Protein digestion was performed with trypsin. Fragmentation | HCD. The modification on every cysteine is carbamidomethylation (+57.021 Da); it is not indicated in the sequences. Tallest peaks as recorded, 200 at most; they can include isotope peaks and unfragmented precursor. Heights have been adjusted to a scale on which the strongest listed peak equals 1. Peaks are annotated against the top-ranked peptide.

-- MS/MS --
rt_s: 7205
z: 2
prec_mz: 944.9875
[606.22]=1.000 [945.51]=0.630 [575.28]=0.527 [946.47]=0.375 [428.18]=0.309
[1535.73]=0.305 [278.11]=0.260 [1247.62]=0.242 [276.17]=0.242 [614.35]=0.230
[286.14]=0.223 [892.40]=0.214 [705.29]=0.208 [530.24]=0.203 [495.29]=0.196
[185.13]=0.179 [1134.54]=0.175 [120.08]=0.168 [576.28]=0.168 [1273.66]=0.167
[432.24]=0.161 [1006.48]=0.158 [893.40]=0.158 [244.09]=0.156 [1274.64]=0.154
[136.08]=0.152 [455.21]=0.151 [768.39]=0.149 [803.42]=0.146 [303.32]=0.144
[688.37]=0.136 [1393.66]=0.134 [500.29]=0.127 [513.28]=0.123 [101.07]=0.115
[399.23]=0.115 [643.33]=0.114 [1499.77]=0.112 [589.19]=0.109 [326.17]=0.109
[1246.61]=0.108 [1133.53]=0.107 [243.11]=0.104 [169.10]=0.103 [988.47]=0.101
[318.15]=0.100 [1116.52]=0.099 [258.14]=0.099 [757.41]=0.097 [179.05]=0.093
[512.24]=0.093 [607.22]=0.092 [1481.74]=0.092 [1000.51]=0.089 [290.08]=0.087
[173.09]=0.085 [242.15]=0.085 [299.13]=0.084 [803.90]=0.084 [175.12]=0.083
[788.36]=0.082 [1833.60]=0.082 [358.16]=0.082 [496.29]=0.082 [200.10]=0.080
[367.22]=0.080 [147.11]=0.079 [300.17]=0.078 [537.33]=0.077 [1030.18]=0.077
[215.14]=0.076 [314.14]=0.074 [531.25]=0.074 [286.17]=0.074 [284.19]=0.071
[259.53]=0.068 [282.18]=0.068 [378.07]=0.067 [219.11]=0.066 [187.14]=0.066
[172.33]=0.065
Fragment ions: Q immonium at 101.07 | b2 at 173.09 | y1 at 175.12 | y2 at 276.17 | b3 at 286.17 | internal IED at 358.16 | b5-H2O at 512.24 | b5 at 530.24 | y5 at 575.28 | y5 M+1 at 576.28 | b6 at 643.33 | y8 at 892.40 | y8 M+1 at 893.40 | y9-NH3 at 988.47 | y10-NH3 at 1116.52 | y10 at 1133.53 | y11 at 1246.61 | b14-NH3 at 1481.74
Candidates: {"TAIEDILQITTDPSDTR": "strong"}
Modified residues: none
Calculated monoisotopic mass: 1887.9426 Da
Precursor error: +9.5 ppm
Bond coverage: 9 of 16
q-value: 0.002
Neutral mass: 1887.960 Da